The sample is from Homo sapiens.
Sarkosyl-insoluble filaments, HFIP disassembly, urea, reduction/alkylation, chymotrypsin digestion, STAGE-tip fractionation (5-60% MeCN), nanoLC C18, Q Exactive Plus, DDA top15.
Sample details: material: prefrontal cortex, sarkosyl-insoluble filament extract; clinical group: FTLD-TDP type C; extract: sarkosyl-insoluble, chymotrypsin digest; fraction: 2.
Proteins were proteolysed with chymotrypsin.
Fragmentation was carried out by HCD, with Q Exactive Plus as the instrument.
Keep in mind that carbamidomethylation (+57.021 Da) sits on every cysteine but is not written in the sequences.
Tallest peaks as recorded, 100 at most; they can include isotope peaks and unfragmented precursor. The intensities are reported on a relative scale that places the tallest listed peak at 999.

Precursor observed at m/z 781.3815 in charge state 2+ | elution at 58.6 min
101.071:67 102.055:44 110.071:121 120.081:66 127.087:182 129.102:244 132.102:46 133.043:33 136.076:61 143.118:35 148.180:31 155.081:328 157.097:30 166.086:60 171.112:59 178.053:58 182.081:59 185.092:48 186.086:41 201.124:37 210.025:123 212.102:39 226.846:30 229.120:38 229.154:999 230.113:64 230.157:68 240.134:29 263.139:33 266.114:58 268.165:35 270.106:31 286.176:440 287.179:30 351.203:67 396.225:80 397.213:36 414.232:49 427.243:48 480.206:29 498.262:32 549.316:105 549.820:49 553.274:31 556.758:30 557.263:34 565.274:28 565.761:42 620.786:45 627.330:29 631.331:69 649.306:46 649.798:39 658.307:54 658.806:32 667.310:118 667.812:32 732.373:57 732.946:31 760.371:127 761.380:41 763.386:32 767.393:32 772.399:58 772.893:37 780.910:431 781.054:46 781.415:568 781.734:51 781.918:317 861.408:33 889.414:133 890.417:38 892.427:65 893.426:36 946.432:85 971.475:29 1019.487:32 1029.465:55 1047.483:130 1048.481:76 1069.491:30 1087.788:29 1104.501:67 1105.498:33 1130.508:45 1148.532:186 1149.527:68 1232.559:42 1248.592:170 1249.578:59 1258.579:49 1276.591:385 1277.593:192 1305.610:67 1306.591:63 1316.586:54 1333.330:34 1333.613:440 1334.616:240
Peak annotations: 132.102 -> y(1) +L, 229.154 -> y(2) +P, 286.176 -> y(3) +G, 414.232 -> y(4) +Q, 1249.578 -> y(12), 1306.591 -> y(13) +G, 427.243 -> b(4), 631.331 -> b(6) +GF, 760.371 -> b(7) +E, 889.414 -> b(8) +E, 946.432 -> b(9) +G, 1047.483 -> b(10) +T, 1148.532 -> b(11) +T, 1276.591 -> b(12) +Q, 1333.613 -> b(13) +G, 667.310 -> b(13)++, 268.165 -> y(3)-H2O, 396.225 -> y(4)-H2O, 1029.465 -> b(10)-H2O, 565.761 -> b(11)-H2O++, 1258.579 -> b(12)-H2O, 1316.586 -> b(13)-NH3, 658.307 -> b(13)-H2O++, 732.373 -> a(7), 1019.487 -> a(10), 1248.592 -> a(12), 1305.610 -> a(13), 127.087 -> int. GP-CO, 129.102 -> int. VG-CO, 155.081 -> int. GP, 157.097 -> int. VG, 186.086 -> int. QG, 212.102 -> int. TQ-H2O, 230.113 -> int. TQ, 101.071 -> immonium Q, 102.055 -> immonium E, 120.081 -> immonium F, 230.157 -> y(2) 13C, 287.179 -> y(3) 13C, 658.806 -> b(13)-H2O++ 13C, 667.812 -> b(13)++ 13C, 761.380 -> b(7) 13C, 890.417 -> b(8) 13C, 1048.481 -> b(10) 13C, 1149.527 -> b(11) 13C, 1277.593 -> b(12) 13C, 1334.616 -> b(13) 13C
Candidate: RVGNGFEEGTTQGPL
Reliability: near certain
Modified residues: none; Molecular formula: C66H104N20O24; Theoretical neutral mass: 1560.7532 Da; Precursor mass error: -3.1 ppm; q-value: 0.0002; Protein match: Succinate-semialdehyde dehydrogenase, mitochondrial (ALDH5A1, P51649); Protein positions: 369-383; Taxon: Homo sapiens; Observed mass: 1560.748 Da